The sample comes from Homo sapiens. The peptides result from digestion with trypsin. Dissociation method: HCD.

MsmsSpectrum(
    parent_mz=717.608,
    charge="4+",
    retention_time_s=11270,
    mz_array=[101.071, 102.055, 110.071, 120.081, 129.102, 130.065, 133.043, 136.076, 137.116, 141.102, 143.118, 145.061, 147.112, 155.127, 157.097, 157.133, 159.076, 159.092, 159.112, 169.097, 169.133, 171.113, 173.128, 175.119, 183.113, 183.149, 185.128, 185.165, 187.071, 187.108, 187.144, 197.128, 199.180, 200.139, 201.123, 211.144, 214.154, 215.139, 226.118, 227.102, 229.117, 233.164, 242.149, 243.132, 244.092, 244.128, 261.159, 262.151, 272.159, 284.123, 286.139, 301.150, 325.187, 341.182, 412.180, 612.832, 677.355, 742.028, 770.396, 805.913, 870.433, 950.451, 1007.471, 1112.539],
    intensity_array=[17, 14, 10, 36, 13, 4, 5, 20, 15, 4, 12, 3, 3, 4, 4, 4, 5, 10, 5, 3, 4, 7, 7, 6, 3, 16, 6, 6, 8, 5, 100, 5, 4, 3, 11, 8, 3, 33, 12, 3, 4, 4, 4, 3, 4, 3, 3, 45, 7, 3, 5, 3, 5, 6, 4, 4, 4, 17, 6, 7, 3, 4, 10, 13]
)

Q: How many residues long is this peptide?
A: 25 residues long.

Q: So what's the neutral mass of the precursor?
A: The neutral mass is 2866.403 Da, from (m/z − 1.00728) × 4.

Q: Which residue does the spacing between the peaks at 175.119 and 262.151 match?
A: The match is serine (S): gap 87.032, residue mass 87.032.

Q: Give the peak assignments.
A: 175.119 y1 +R; 262.151 y2 +S; 612.832 y10++; 677.355 y11++ +E; 770.396 y12++ +W; 805.913 y13++ +A; 870.433 y14++ +E; 950.451 y15++ +C(cam); 1007.471 y16++ +N; 1112.539 y18++ +PI; 742.028 y18+++; 215.139 b2 +TL; 272.159 b3 +G; 197.128 b2-H2O; 341.182 b4-H2O; 187.144 a2; 129.102 internal VG-CO; 143.118 internal LG-CO; 145.061 internal GS; 157.097 internal VG; 159.076 internal GE-CO; 159.112 internal SV-CO; 169.097 internal SV-H2O; 171.113 internal LG; 183.149 internal PI-CO; 187.071 internal GE; 187.108 internal SV; 211.144 internal PI; 226.118 internal GSV-H2O; 227.102 internal EP; 244.128 internal GSV; 284.123 internal GEP; 286.139 internal VGE; 301.150 internal GSVG; 325.187 internal PIN; 102.055 imm. E; 110.071 imm. H; 133.043 imm. C(cam); 159.092 imm. W

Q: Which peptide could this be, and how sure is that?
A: TLGSVGEPINC(cam)EAWEWLHRVVGDSR (confidence 0.99)

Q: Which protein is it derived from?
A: Acetyl-coenzyme A synthetase 2-like, mitochondrial (ACSS1, Q9NUB1), residues 412 to 436.